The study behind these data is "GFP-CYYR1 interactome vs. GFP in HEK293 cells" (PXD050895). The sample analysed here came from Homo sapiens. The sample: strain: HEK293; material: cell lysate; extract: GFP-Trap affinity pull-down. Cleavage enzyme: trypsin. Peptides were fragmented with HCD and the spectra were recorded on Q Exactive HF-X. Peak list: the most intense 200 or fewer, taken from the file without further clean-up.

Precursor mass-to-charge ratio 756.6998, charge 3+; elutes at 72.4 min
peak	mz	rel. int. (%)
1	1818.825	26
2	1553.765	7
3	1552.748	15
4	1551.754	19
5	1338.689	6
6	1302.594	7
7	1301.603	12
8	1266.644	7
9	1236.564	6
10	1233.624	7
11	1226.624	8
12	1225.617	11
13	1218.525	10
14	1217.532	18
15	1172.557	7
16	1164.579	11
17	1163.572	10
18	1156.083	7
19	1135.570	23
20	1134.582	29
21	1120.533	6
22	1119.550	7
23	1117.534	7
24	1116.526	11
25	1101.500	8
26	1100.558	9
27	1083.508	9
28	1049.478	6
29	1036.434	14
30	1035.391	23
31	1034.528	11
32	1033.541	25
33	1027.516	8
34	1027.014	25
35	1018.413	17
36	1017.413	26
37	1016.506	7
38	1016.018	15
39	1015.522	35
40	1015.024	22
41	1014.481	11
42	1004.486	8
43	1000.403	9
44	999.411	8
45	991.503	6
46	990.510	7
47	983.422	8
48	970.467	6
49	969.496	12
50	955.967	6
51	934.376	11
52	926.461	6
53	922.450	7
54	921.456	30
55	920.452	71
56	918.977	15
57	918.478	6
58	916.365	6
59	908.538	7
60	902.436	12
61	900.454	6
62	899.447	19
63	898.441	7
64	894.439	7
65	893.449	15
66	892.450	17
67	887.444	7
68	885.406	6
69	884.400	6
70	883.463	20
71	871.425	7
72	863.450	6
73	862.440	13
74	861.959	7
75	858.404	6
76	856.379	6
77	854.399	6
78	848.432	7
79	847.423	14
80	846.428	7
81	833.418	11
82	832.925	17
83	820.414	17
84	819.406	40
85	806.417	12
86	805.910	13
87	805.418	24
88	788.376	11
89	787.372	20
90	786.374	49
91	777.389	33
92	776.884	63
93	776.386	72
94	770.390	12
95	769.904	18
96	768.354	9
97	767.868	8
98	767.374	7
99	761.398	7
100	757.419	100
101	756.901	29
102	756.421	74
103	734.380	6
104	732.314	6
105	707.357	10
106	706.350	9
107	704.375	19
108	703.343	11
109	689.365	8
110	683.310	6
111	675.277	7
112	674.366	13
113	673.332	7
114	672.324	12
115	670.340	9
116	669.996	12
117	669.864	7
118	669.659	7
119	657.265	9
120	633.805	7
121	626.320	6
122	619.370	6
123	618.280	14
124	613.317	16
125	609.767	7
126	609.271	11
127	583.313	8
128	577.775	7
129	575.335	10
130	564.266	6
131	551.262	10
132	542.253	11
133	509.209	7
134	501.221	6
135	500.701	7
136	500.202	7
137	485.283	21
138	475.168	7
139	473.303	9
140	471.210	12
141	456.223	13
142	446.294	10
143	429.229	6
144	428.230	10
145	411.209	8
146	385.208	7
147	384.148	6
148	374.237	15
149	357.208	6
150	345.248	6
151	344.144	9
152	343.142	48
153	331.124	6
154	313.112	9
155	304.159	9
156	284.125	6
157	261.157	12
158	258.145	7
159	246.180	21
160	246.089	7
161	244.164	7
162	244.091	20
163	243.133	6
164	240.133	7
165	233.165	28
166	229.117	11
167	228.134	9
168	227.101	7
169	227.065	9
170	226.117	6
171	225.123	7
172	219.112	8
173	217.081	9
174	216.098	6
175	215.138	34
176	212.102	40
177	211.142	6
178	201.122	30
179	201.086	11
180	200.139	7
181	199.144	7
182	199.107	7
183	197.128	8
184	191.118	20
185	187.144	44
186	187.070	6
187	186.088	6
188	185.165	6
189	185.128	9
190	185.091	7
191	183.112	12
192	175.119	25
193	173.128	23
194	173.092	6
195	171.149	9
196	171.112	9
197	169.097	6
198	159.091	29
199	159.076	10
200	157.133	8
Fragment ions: 159.091 (imm(W)) | 173.128 (y3^2) | 215.138 (y4-NH3^2) | 227.101 (b3-H2O^2) | 246.180 (y2) | 345.248 (y3) | 446.294 (y4) | 471.210 (b3) | 475.168 (internal TDEE) | 509.209 (b8-H2O^2) | 575.335 (y5) | 609.271 (b10-H2O^2) | 618.280 (b4) | 704.375 (y6) | 732.314 (b5) | 819.406 (y7) | 820.414 (y7 M+1) | 899.447 (y16^2) | 902.436 (y8-H2O) | 916.365 (b7-H2O) | 920.452 (y8) | 921.456 (y8 M+1) | 934.376 (b7) | 1015.522 (y9-H2O) | 1016.506 (y9-NH3) | 1017.413 (b8-H2O) | 1018.413 (b8-H2O M+1) | 1033.541 (y9) | 1134.582 (y10) | 1217.532 (b10-H2O) | 1218.525 (b10-H2O M+1)
Peptide: WFHFNDSTVTLTDEETVVK (0.99)
PTMs: none | Backbone bonds with an ion: 13 of 18 | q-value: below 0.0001 | Order taken from the database: W1-H3, D6-S7, T8-V9, V18-K19
Probably co-isolated: RLEASDGGLDSAELAAELGMEHQAVVGAVK [z=4] - 374.237 (y4) | 473.303 (y5) | 672.324 (b6) | 786.374 (b8) | 1014.481 (b10)